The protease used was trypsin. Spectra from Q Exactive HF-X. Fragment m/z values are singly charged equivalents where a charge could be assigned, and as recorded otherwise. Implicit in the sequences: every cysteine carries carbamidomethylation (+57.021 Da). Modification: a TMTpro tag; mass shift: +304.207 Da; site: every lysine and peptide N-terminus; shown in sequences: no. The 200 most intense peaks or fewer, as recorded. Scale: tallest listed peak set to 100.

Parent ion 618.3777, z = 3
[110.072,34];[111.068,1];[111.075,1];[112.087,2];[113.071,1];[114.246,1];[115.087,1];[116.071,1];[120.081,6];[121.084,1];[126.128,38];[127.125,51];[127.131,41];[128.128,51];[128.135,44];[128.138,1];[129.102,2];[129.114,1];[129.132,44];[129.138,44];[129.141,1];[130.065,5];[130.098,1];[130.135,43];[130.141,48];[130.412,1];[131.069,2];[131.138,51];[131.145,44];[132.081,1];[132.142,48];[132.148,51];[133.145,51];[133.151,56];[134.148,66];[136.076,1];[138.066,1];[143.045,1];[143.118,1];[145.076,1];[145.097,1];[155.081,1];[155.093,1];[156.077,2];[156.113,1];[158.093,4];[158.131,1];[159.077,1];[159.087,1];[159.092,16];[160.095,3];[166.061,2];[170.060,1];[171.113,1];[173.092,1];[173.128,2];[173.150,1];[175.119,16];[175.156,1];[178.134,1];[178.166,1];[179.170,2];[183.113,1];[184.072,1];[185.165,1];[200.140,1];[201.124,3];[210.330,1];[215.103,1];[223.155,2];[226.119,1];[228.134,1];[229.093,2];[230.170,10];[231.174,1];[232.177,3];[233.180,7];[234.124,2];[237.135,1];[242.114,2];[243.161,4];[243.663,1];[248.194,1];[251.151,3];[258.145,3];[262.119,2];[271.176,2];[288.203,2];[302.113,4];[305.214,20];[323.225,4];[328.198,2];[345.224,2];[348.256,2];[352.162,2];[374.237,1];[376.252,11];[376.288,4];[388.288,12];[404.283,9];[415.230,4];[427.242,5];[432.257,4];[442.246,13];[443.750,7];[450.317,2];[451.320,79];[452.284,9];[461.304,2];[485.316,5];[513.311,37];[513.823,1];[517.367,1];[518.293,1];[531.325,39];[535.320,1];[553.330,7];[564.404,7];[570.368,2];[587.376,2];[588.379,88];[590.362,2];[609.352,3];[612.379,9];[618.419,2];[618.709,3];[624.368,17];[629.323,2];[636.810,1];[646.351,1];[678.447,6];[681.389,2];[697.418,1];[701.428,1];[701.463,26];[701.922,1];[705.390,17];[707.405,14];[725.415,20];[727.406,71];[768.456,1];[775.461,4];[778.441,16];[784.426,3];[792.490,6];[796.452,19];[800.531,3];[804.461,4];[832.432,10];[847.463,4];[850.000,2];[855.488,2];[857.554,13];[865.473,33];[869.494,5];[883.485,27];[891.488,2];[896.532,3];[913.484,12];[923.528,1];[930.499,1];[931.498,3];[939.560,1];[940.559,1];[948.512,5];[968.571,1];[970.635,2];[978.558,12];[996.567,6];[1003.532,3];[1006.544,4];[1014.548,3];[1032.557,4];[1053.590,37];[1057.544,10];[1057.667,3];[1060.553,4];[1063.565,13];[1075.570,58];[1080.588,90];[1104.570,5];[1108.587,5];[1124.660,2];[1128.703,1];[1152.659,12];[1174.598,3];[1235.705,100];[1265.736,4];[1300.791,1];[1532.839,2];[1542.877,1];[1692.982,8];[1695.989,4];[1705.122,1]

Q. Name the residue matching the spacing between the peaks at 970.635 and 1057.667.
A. Measured gap 87.032 versus residue mass 87.032: a match to serine (S).

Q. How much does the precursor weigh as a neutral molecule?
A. Take the m/z, subtract 1.00728, multiply what remains by 3, and you get 1852.111 Da.

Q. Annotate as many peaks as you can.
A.
110.07,Imm-H
111.08,Imm-H isotope
120.08,Imm-F
121.08,Imm-F isotope
126.13,reporter ion
127.13,reporter ion
127.13,reporter ion
128.13,reporter ion
128.14,reporter ion
128.14,reporter ion
129.13,reporter ion
129.14,reporter ion
129.14,reporter ion
130.14,reporter ion
130.14,reporter ion
131.14,reporter ion
131.15,reporter ion
132.14,reporter ion
132.15,reporter ion
133.15,reporter ion
133.15,reporter ion
134.15,reporter ion
258.15,int SLG
305.21,cleaved tag
451.32,y1
452.28,b1
535.32,b2-H2O
553.33,b2
570.37,y2-H2O
588.38,y2
624.37,b3
697.42,a4
701.43,y11 2+
701.46,y3
707.41,b4-H2O
725.42,b4
768.46,a5
778.44,b5-H2O
796.45,b5
800.53,y4
855.49,a6
857.55,y5
865.47,b6-H2O
883.49,b6
968.57,a7
970.64,y6
978.56,b7-H2O
996.57,b7
1053.59,b8
1057.67,y7
1124.66,a9
1128.70,y8
1152.66,b9
1265.74,b10
1300.79,y10

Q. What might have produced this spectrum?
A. FTATASLGVIHK (99%)

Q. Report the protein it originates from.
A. 26S proteasome non-ATPase regulatory subunit 1 (PSMD1, A0A9F2WG93), residues 403 to 414.

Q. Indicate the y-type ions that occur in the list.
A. y1, y2, y3, y4, y5, y6, y7, y8, y10 and y11.

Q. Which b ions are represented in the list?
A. b1, b2, b3, b4, b5, b6, b7, b8, b9 and b10.

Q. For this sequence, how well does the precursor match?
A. Using the theoretical m/z of 618.3762, one obtains an error of +2.4 ppm.